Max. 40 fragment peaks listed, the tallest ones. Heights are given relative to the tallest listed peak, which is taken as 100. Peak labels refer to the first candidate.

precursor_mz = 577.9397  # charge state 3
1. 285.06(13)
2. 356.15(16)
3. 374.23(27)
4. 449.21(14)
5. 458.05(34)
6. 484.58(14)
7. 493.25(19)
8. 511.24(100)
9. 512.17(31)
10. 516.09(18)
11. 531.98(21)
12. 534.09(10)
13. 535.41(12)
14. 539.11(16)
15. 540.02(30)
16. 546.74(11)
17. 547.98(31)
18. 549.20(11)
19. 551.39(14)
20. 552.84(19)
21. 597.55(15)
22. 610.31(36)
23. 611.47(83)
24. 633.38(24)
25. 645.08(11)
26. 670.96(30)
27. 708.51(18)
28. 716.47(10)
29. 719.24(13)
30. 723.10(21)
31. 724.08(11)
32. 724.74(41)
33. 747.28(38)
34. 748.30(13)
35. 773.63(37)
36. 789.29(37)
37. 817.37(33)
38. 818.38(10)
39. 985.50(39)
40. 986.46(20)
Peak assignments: y2 285.06, y4 511.24, y5 610.31, y6 747.28, y6(2+) 374.23, y7 818.38, y13(2+) 723.10, y14(2+) 773.63, y14(3+) 516.09, b8 817.37, b10 985.50, b12(2+) 611.47, b14(2+) 724.74, b15(2+) 789.29, b11-H2O(2+) 552.84, b9(2+) or y8(2+) 458.05, b10(2+) or y4-H2O 493.25, y4+i 512.17, y6+i 748.30, b10+i 986.46
Leading candidate: DATTSRANPAHVPEEH [secure]
Modified residues: none
Formula: C71H110N24O27
Calculated mass: 1730.7972 Da
Error: +0.0 ppm
Explained intensity: 67%
From protein: Pyruvate dehydrogenase E1 component subunit alpha, mitochondrial (pda1, Q10489)
Residues: 31-46
Protein's organism: Schizosaccharomyces pombe
Measured neutral mass: 1730.797 Da
Order taken from the database: D1-A2, T4-N8, P13-E14

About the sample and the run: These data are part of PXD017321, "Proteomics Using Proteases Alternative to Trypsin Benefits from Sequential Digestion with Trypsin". The sample comes from Schizosaccharomyces pombe OY26. Note that the data were acquired on LTQ Orbitrap Elite with CID fragmentation. Fragment tolerance: 0.5 m/z.